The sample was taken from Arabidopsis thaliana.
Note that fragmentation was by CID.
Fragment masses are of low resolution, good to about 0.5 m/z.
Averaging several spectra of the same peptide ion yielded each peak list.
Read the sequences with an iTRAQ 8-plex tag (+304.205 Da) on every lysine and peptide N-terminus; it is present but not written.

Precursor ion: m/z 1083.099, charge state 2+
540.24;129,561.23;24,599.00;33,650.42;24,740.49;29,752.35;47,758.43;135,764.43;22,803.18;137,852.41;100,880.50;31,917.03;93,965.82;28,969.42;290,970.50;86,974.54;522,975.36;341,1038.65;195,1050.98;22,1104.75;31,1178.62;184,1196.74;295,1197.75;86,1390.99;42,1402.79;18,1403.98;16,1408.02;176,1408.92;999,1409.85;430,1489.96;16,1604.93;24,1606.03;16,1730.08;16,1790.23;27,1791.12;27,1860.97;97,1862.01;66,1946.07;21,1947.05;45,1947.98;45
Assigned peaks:
561.23 y5
740.49 y7-NH3
764.43 b5
803.18 b10^2
852.41 b11^2
917.03 b12^2
969.42 y9
970.50 y9 M+1
974.54 b13^2
1038.65 b14^2
1178.62 b6-H2O
1196.74 b6
1197.75 b6 M+1
1390.99 b8-H2O
1408.92 b8
1409.85 b8 M+1
1604.93 b10
1606.03 b10 M+1
Top hit: ALSTSKPDPVVEDQA [confident]
Molecular formula: C80[13C]14H157N23[15N]2O32; Calculated monoisotopic mass: 2164.1837 Da; Explained intensity: 72%; Bonds covered: 8 of 14; From protein: Small ribosomal subunit protein uS5x (RPS2C, P49688); Protein positions: 271-285; Order not fixed by the main ion series: A1-S5, P7-D8, P9-V10